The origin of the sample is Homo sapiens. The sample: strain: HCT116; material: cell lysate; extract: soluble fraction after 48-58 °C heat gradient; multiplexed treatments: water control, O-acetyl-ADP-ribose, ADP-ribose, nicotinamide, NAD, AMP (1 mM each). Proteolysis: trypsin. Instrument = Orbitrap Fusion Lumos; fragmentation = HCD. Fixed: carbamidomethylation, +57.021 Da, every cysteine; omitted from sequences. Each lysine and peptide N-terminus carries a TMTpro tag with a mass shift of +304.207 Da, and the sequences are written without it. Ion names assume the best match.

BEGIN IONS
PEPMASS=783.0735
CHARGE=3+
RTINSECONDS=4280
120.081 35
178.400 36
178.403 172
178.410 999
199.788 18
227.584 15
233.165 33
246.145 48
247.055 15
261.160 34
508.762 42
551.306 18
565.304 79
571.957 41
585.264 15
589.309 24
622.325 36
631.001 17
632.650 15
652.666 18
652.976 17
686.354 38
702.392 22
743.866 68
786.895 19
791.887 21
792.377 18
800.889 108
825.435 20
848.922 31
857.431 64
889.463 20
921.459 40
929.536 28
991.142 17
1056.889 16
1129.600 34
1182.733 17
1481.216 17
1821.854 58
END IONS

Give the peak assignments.
246.145,y2
589.309,b2
702.392,b3
508.762,b6^2
1129.600,b7
565.304,b7^2
622.325,b8^2
686.354,b9^2
743.866,b10^2
800.889,b11^2
857.431,b12^2
921.459,b13^2
791.887,b11-H2O^2
792.377,b11-NH3^2
848.922,b12-NH3^2
120.081,imm(F)

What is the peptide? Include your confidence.
M[Oxidation]HIAQDINQDNLQLFLN
Match confidence: very high

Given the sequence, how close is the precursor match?
The calculated m/z is 783.0727, so the error is +1.0 ppm.